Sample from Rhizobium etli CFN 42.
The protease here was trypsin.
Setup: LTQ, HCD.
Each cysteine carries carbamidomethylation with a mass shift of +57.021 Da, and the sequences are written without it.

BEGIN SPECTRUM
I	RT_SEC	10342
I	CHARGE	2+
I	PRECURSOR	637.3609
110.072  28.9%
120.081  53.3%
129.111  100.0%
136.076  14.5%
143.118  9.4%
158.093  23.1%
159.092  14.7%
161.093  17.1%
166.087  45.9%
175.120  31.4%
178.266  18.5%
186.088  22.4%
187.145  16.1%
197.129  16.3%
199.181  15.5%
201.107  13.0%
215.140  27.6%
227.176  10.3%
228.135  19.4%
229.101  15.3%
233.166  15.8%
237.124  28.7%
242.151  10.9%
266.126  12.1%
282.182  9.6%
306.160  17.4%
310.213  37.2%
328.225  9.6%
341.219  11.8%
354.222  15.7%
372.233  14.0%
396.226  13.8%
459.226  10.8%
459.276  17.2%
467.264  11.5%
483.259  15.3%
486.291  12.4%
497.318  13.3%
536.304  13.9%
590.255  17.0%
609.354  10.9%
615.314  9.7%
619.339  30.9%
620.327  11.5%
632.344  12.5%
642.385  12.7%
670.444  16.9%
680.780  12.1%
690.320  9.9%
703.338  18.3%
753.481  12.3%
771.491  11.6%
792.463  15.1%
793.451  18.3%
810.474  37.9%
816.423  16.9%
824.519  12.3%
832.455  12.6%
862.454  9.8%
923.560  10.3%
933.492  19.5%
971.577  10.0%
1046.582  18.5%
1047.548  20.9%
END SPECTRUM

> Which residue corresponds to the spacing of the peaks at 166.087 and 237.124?
A gap of 71.037 fits alanine (A), residue mass 71.037.

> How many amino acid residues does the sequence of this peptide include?
Length: 12 residues.

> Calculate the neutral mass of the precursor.
It is 1272.707 Da, since (m/z − 1.00728) × 2 gives that value.

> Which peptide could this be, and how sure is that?
1. ITILNSPAINAF (confidence 0.99)

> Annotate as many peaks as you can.
166.087 (y(1)); 237.124 (y(2)); 632.344 (y(6)); 215.140 (b(2)); 328.225 (b(3)); 642.385 (b(6)); 810.474 (b(8)); 923.560 (b(9)); 615.314 (y(6)-NH3); 197.129 (b(2)-H2O); 310.213 (b(3)-H2O); 792.463 (b(8)-H2O); 793.451 (b(8)-NH3); 187.145 (a(2)); 282.182 (internal-PAI); 341.219 (internal-ILN); 396.226 (internal-PAIN); 467.264 (internal-PAINA); 120.081 (imm(F))

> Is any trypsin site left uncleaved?
No missed sites.

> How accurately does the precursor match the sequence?
Error -0.4 ppm vs. calculated m/z 637.3612.

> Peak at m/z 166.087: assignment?
m/z 166.087 is assigned as y(1), that is, the last residue (F), charge 1+.